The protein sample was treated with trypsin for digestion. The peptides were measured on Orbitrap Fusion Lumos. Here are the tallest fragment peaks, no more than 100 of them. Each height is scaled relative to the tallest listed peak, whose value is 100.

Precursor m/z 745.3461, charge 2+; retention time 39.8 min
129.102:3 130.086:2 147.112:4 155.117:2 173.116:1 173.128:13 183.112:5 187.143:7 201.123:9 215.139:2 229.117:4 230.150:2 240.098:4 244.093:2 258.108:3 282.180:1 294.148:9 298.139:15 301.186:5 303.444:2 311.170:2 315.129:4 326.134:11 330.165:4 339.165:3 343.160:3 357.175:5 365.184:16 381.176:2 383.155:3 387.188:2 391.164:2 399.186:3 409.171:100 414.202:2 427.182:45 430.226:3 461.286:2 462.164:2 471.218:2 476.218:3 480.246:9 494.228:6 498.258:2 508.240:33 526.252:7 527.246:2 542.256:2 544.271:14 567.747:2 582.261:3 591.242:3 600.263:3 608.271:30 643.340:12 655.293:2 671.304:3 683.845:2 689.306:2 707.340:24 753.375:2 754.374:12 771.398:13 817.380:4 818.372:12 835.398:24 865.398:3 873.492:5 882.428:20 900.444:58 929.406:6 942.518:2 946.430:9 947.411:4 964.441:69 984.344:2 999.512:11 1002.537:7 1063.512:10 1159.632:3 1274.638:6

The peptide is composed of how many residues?
Residue count: 13.

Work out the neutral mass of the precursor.
Applying (m/z − 1.00728) × 2 yields 1488.678 Da.

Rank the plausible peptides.
(pyro)-QDVTVEQVNEAM(ox)K, 0.99

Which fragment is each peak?
b4-H2O 409.171, y8 964.441, y8-CH4SO 900.444, b4 427.182, b5-H2O 508.240, y5 608.271, y6 707.340, y7 835.398, b8 882.428, y3 365.184, a3 298.139, y5-CH4SO 544.271, int VT-CO 173.128, y7-CH4SO 771.398, y6-CH4SO 643.340, y7-NH3 818.372, y9-CH4SO 999.512, b3 326.134, y9 1063.512, y2 294.148, y8-H2O 946.430, int VT 201.123, b5 526.252, y4 494.228, int VT-H2O 183.112, int VEQ 357.175, y3-CH4SO 301.186, y8-NH3 947.411, y7-H2O 817.380, int TVE 330.165, int VE 229.117, y1 147.112, int NEA 315.129, int EQ-H2O 240.098, y1-H2O 129.102, a4 399.186, y4-H2O 476.218, y5-NH3 591.242, y4-CH4SO 430.226, b8-NH3 865.398, int VNE 343.160, int VEQ-H2O 339.165, int EQ 258.108, int EQVN 471.218, int NE 244.093, int NEAM(ox) 462.164, a5 498.258, b6 655.293, y2-CH4SO 230.150, y1-NH3 130.086

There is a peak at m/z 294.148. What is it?
It is y2 at m/z 294.148: the last 2 residues (MK), charge 1+.